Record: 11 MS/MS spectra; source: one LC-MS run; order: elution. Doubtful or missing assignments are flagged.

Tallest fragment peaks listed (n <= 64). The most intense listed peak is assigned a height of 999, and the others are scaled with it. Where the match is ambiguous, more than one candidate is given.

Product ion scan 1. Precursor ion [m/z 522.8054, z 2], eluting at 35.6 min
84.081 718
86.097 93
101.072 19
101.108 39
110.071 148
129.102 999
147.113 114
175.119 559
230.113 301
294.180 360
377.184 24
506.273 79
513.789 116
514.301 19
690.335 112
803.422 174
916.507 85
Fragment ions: none
Best candidate: no reliable match

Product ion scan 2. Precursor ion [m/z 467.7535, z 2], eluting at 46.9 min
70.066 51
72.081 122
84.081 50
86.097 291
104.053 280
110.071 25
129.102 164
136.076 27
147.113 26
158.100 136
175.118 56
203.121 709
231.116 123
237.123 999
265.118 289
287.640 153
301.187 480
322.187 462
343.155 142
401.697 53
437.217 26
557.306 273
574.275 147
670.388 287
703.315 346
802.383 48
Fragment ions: 70.066: immonium P | 84.081: immonium K-NH3 | 86.097: immonium L/I | 129.102: y1-H2O | 136.076: immonium Y | 147.113: y1 | 237.123: a2 | 265.118: b2 | 301.187: y3 | 557.306: y6 | 670.388: y7
Best candidate: TYIGAQPGK (prob. 0.80); other (prob. 0.20)
Probably co-isolated: MVEHDFR (2+, m/z 467.22): 175.118: y1 | 231.116: b2 | 322.187: y2 | 437.217: y3 | 574.275: y4 | 703.315: y5 | 802.383: y6

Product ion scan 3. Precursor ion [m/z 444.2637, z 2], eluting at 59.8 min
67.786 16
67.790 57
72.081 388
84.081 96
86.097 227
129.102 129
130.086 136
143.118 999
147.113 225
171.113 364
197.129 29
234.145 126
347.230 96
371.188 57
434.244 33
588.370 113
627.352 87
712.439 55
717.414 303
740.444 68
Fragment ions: 72.081: immonium V | 84.081: immonium K-NH3 | 86.097: immonium L/I | 129.102: y1-H2O | 130.086: y1-NH3 | 143.118: a2 | 147.113: y1 | 171.113: b2 | 234.145: y2 | 347.230: y3 | 588.370: y6 | 717.414: y7
Best candidate: AVEGAIISK (prob. 0.45); AVEGALISK (prob. 0.45)
The I/L forms fit the peaks equally well.

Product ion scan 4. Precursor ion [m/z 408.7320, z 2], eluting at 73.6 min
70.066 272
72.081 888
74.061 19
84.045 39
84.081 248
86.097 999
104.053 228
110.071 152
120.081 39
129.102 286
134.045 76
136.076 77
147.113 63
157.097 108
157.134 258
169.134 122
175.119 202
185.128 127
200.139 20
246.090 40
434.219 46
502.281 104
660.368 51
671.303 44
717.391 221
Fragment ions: none
Best candidate: no peptide assigned

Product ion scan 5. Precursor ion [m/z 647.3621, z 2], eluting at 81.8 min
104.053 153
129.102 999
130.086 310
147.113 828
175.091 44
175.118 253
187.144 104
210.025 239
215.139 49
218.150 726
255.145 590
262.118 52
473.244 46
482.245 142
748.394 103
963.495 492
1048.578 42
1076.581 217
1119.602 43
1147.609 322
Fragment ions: 129.102: y1-H2O | 130.086: y1-NH3 | 147.113: y1 | 187.144: a2 | 215.139: b2 | 218.150: y2 | 473.244: b8-H2O²⁺ | 482.245: b8²⁺ | 748.394: b6 | 963.495: b8 | 1048.578: a9 | 1076.581: b9 | 1147.609: b10
Best candidate: LTYRVDNTLAK (prob. 0.95)
Protein match: Type VI secretion protein (PP_3100, Q88I99)

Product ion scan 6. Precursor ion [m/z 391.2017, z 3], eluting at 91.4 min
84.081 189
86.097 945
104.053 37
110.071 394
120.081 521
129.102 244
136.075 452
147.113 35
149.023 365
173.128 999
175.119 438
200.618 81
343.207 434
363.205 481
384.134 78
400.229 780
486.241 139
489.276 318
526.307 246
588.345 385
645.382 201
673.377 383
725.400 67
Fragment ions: 86.097: immonium L/I | 104.053: immonium M | 110.071: immonium H | 173.128: a2 | 175.119: y1 | 363.205: y6²⁺ | 384.134: internal DMH | 486.241: y8²⁺ | 489.276: y4 | 588.345: y5 | 725.400: y6
Best candidate: SLDMHVSNLR (prob. 0.95)
Protein match: DNA-binding response regulator (PP_4503, Q88EG2)

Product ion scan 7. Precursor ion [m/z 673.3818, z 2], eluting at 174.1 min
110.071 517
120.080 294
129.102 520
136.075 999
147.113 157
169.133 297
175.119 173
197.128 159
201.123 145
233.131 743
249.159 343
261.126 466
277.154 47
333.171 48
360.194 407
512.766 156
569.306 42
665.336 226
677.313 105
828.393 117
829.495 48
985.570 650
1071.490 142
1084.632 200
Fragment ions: none
Best candidate: no reliable match

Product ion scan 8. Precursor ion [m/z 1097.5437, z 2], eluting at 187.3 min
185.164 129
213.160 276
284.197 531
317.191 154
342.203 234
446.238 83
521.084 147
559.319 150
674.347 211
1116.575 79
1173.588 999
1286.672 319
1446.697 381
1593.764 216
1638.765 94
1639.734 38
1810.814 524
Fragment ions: none
Best candidate: unidentified

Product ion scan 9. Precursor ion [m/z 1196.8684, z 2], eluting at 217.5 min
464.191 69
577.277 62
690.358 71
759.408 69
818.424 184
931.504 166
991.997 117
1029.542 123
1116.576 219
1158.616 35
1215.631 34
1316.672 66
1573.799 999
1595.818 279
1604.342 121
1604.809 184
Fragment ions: none
Best candidate: unidentified

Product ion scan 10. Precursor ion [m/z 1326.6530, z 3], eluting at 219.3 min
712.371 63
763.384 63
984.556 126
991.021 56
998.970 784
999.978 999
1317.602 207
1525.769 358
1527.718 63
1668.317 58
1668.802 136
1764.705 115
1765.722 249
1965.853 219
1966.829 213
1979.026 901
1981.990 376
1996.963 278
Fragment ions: none
Best candidate: no reliable match

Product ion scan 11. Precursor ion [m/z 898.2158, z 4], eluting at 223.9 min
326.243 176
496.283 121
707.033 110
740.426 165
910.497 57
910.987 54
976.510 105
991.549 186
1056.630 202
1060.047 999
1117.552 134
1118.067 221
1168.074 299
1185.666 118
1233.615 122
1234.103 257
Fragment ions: none
Best candidate: no confident match

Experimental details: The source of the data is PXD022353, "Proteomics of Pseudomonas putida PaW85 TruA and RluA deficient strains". The sample analysed here came from Pseudomonas putida KT2440. Sample details: strain: PaW85 (KT2440 isogenic); material: whole cells; genotype: truA deletion; medium: M9 glucose + casamino acids; time: mid-log phase. The proteins had been digested by trypsin. Analysis was carried out on LTQ Orbitrap XL.